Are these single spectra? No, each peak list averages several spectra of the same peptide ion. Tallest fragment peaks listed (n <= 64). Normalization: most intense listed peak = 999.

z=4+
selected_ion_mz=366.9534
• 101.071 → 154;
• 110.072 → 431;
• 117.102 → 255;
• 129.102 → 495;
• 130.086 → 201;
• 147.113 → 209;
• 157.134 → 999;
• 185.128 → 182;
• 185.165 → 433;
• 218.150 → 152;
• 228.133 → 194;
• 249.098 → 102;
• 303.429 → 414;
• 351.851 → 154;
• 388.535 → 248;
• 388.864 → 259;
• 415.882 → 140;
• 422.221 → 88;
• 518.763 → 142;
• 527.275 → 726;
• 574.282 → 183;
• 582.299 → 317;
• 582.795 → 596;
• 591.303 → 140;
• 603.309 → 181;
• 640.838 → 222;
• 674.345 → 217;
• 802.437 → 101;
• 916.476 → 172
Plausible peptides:
1) ALVQHNKAEQQAK, 0.99
PTMs: none; Molecular formula: C62H105N21O20; Calculated mass: 1463.7845 Da; Backbone bonds with an ion: 9 of 12; From protein: Periplasmic chaperone PpiD (ppiD, P0ADY1)
Labelled peaks: {"101.071": "imm(Q)", "110.072": "imm(H)", "129.102": "y(1)-H2O", "130.086": "y(1)-NH3", "147.113": "y(1)", "157.134": "a(2)", "185.128": "b(2)", "218.150": "y(2)", "228.133": "internal VQ", "351.851": "y(9)+++", "518.763": "y(9)-NH3++", "527.275": "y(9)++", "582.299": "y(10)-H2O++", "582.795": "y(10)-NH3++", "591.303": "y(10)++", "603.309": "y(5)", "640.838": "y(11)++", "674.345": "y(6)", "802.437": "y(7)", "916.476": "y(8)"}

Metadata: organism=Escherichia coli. The fragmentation method was HCD.